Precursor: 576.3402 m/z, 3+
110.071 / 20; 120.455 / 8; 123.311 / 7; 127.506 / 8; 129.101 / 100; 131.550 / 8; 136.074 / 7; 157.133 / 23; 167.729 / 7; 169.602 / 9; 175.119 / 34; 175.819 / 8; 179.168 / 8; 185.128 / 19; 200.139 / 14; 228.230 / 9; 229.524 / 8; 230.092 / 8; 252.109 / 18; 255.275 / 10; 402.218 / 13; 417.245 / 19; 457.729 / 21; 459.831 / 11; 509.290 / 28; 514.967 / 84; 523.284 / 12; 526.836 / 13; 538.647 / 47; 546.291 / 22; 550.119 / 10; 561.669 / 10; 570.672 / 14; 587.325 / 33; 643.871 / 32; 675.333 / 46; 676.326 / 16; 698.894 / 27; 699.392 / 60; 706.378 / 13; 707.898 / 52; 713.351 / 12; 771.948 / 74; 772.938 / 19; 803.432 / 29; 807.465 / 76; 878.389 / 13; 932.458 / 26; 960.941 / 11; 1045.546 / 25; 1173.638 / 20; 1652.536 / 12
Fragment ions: 175.119 [y1 +R] | 417.245 [y3 +LE] | 546.291 [y4 +E] | 675.333 [y5 +E] | 803.432 [y6 +K] | 402.218 [y6 2+] | 932.458 [y7 +E] | 1045.546 [y8 +L] | 523.284 [y8 2+] | 1173.638 [y9 +K] | 587.325 [y9 2+] | 643.871 [y10 2+ +L] | 707.898 [y11 2+ +Q] | 771.948 [y12 2+ +K] | 514.967 [y12 3+] | 807.465 [y13 2+ +A] | 538.647 [y13 3+] | 185.128 [b2 +LA] | 526.836 [b9 2+] | 457.729 [y7-H2O 2+] | 698.894 [y11-H2O 2+] | 699.392 [y11-NH3 2+] | 157.133 [a2] | 570.672 [precursor-NH3 3+] | 200.139 [internal AK]
Sequence: LAKQLKLEKEELER (confident, 99%)
Mods: none; Calculated monoisotopic mass: 1725.9989 Da; Precursor mass error: -0.1 ppm; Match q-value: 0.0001; Source protein: TGF-beta-activated kinase 1 and MAP3K7-binding protein 3 (TAB3, Q8N5C8); Order not fixed by the main ion series: L12-E13

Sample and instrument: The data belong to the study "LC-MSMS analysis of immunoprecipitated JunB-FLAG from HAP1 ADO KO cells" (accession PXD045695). Sample source (organism): Homo sapiens. Sample conditions: strain: HAP1; material: cells; genotype: ADO knockout, transfected with JUNB-FLAG plasmid; health: chronic myelogenous leukemia derived cell line; treatment: non-targeting control siRNA; dose: 25 nM siRNA; medium: IMDM; extract: JUNB-FLAG immunoprecipitation (Flag-Trap), Arg-C digest. Spectra were acquired by HCD fragmentation; the instrument was Orbitrap Eclipse.